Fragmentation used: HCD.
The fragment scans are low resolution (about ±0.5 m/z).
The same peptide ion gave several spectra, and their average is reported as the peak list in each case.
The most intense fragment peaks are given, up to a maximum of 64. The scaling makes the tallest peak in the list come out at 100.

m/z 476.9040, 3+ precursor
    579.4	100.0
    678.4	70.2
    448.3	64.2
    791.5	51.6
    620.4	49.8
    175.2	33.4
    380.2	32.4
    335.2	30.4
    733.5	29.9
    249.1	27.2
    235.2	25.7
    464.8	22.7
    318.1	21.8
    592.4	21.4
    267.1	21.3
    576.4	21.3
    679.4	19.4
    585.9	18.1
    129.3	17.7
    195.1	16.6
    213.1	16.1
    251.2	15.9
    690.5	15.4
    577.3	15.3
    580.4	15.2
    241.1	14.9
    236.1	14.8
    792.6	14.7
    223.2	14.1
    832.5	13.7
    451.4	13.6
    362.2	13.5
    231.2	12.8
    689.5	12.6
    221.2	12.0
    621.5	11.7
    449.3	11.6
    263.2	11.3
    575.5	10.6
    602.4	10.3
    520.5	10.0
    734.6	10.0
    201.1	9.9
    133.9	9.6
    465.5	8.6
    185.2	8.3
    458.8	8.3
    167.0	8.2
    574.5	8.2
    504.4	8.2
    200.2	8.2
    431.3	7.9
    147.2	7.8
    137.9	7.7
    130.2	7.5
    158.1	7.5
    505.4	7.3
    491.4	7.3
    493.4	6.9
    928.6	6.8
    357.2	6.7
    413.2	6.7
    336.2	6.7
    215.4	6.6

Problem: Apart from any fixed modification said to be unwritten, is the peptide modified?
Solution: Modified: yes (carbamidomethylation on C10).

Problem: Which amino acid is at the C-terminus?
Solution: Arginine (R).

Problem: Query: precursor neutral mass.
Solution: 1427.690 Da [(m/z − 1.00728) × 3].

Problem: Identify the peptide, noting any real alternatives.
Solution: EELEHLVMLC(+57.02)R
Confidence: 99%

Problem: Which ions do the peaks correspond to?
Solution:
y1-NH3 158.1
y1 175.2
a2 231.2
b2-H2O 241.1
y2-NH3 318.1
y2 335.2
y3-NH3 431.3
y3 448.3
y3 M+1 449.3
y7^2 464.8
b8^2 491.4
y4 579.4
y4 M+1 580.4
y9^2 585.9
y5 678.4
y5 M+1 679.4
y6 791.5
y6 M+1 792.6
y7 928.6